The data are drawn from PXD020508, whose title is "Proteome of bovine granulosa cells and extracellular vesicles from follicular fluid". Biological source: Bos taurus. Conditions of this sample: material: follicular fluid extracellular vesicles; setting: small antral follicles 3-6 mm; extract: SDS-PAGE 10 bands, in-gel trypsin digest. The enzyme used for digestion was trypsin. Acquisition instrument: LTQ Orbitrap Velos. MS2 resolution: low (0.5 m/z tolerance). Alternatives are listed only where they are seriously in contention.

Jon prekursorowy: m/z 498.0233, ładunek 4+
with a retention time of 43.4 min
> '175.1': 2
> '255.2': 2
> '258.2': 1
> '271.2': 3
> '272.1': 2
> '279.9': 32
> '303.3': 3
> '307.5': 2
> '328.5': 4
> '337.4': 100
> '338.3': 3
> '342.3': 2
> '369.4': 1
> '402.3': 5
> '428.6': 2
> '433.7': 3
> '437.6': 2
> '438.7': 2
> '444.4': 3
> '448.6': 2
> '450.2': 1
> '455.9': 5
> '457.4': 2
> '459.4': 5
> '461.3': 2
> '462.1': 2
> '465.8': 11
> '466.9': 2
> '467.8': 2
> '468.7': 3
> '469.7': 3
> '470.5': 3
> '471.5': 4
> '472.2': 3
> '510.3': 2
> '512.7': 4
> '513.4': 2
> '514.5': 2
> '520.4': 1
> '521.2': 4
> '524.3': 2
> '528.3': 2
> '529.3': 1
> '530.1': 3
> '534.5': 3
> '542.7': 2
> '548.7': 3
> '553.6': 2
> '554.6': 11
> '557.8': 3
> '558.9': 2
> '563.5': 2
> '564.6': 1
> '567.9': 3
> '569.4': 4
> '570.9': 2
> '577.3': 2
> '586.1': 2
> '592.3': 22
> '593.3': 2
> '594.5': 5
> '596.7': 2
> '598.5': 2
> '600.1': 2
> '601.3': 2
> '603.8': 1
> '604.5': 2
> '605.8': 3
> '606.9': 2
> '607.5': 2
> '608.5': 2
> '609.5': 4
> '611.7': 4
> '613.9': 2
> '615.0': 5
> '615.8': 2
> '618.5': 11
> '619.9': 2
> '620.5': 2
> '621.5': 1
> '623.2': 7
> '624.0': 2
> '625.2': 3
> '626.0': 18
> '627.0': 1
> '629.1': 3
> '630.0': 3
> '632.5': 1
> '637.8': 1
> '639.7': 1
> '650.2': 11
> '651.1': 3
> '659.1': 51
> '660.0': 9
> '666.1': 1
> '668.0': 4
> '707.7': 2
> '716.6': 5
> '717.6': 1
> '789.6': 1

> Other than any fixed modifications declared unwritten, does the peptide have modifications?
No, none to report.

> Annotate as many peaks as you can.
ion	m/z
y4	402.3
y5(2+) +R	279.9
y6(2+) +D	337.4
b4	528.3
b11(2+)	659.1
b8-H2O(2+)	465.8
b10-H2O(2+)	592.3

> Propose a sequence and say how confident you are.
ENQRPPLLPRDDRVGAR (95%)

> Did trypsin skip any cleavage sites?
Count: 2. Location: after R10 and R13.